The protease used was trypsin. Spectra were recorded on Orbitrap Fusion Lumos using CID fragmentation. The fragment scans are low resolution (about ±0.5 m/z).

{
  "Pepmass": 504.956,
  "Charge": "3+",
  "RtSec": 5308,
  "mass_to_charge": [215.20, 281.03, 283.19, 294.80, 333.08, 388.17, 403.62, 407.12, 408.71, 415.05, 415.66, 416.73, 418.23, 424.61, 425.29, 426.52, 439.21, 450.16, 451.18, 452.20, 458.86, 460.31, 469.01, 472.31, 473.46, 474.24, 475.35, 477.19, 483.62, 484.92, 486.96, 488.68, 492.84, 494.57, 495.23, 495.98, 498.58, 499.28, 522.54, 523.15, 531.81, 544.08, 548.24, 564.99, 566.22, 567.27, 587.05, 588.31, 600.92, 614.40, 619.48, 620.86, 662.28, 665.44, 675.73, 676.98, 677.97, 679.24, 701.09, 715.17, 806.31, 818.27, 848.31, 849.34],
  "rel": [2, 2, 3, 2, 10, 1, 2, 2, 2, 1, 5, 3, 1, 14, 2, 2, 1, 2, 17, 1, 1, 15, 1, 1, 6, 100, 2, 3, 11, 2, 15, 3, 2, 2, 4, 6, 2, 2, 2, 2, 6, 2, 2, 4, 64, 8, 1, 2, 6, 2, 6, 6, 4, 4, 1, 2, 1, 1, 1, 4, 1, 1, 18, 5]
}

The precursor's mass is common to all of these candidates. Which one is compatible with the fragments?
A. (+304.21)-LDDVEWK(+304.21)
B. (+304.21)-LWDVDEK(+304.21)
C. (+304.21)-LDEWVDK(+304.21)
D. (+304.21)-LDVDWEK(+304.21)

(C)
Matched b and y ions stand at 3 for A, 4 for B, 10 for C and 3 for D.

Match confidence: high, 90%
Identified fragments: 474.24 = b(5)^2+, 566.22 = y(2), 848.31 = b(4), 451.18 = y(1), 424.61 = b(4)^2+, 333.08 = y(3)^2+, 567.27 = y(2) isotope, 531.81 = b(6)^2+, 415.66 = b(4)-H2O^2+, 849.34 = b(4) isotope, 662.28 = b(3), 665.44 = y(3), 452.20 = y(1) isotope